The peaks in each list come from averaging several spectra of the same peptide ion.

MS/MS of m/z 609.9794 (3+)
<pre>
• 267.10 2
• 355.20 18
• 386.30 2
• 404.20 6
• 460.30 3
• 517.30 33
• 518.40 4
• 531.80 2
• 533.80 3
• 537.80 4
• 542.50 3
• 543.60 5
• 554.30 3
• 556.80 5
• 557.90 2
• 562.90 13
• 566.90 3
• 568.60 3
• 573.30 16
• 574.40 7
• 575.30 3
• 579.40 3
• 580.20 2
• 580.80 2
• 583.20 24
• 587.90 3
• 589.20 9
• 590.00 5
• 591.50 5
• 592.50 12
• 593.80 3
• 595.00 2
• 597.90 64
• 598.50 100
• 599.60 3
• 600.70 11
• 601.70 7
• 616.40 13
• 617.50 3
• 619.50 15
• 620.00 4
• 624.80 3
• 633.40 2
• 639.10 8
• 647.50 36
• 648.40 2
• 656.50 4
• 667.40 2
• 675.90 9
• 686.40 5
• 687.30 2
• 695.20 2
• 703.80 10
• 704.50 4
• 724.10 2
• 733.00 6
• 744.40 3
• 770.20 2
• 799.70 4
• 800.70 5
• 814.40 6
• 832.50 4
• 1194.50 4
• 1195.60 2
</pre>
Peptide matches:
  EAYNLLHENQVIQEK | secure, 99%
Mods: none | Elemental formula: C80H126N22O27 | Theoretical neutral mass: 1826.9163 Da | Organism: Schizosaccharomyces pombe | Order not fixed by the main ion series: E1-A2, H7-N9, Q13-K15
Ions assigned:
<pre>
• 267.10 2 ?
• 355.20 18 ?
• 386.30 2 ?
• 404.20 6 y3
• 460.30 3 ?
• 517.30 33 y4
• 518.40 4 y4 13C
• 531.80 2 ?
• 533.80 3 ?
• 537.80 4 ?
• 542.50 3 ?
• 543.60 5 ?
• 554.30 3 ?
• 556.80 5 ?
• 557.90 2 ?
• 562.90 13 y9(2+)
• 566.90 3 ?
• 568.60 3 ?
• 573.30 16 b5-H2O
• 574.40 7 b5-H2O 13C
• 575.30 3 ?
• 579.40 3 ?
• 580.20 2 ?
• 580.80 2 ?
• 583.20 24 ?
• 587.90 3 ?
• 589.20 9 ?
• 590.00 5 ?
• 591.50 5 ?
• 592.50 12 ?
• 593.80 3 ?
• 595.00 2 ?
• 597.90 64 b10-H2O(2+)
• 598.50 100 ?
• 599.60 3 ?
• 600.70 11 ?
• 601.70 7 ?
• 616.40 13 y5
• 617.50 3 y5 13C
• 619.50 15 y10(2+)
• 620.00 4 ?
• 624.80 3 ?
• 633.40 2 ?
• 639.10 8 ?
• 647.50 36 b11-H2O(2+)
• 648.40 2 ?
• 656.50 4 b11(2+)
• 667.40 2 ?
• 675.90 9 y11(2+)
• 686.40 5 b6-H2O
• 687.30 2 b6-H2O 13C
• 695.20 2 ?
• 703.80 10 b12-H2O(2+)
• 704.50 4 ?
• 724.10 2 ?
• 733.00 6 y12(2+)
• 744.40 3 y6
• 770.20 2 ?
• 799.70 4 ?
• 800.70 5 ?
• 814.40 6 y13(2+)
• 832.50 4 ?
• 1194.50 4 ?
• 1195.60 2 ?
</pre>

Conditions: Source species: Schizosaccharomyces pombe. The peptide ions were fragmented by CID. Expect fragment mass errors of up to 0.5 m/z.